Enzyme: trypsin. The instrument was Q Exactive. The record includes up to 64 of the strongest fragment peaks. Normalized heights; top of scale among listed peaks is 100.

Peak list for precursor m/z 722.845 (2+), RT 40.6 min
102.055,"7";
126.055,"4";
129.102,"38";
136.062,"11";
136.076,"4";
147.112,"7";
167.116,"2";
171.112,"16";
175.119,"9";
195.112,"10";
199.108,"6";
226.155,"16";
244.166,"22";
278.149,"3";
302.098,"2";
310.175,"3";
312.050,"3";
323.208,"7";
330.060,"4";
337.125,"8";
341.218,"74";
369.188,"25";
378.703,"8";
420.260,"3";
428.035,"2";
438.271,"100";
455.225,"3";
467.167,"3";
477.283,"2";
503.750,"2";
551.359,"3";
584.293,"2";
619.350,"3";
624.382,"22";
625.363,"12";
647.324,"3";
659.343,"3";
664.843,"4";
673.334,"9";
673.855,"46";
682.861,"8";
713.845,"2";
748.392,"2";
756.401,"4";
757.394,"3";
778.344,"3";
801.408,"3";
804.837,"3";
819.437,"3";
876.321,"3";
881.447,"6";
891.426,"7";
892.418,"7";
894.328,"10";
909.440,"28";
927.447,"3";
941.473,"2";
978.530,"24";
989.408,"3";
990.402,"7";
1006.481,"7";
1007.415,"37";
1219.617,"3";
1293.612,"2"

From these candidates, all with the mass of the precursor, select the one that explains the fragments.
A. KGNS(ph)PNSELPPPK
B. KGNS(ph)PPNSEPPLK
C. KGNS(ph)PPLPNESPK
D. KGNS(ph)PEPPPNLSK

(A)
The b and y ion matches total 9 for A, 3 for B, 4 for C and 3 for D.

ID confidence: near certain
Peak annotations: imm. E = 102.055; y1-H2O = 129.102; y1 = 147.112; PP-CO internal = 167.116; PP internal = 195.112; y2-H2O = 226.155; y2 = 244.166; y3-H2O = 323.208; y3 = 341.218; b4-H3PO4 = 369.188; y4-H2O = 420.260; y4 = 438.271; b9-H3PO4 2+ = 455.225; b4 = 467.167; b10-H3PO4 2+ = 503.750; y5 = 551.359; precursor-H3PO4 2+ = 673.855; precursor-H2O 2+ = 713.845; b8-H2O = 876.321; b8 = 894.328; b9-H3PO4 = 909.440; y9 = 978.530; b9-H2O = 989.408; b9-NH3 = 990.402; b10-H3PO4 = 1006.481; b9 = 1007.415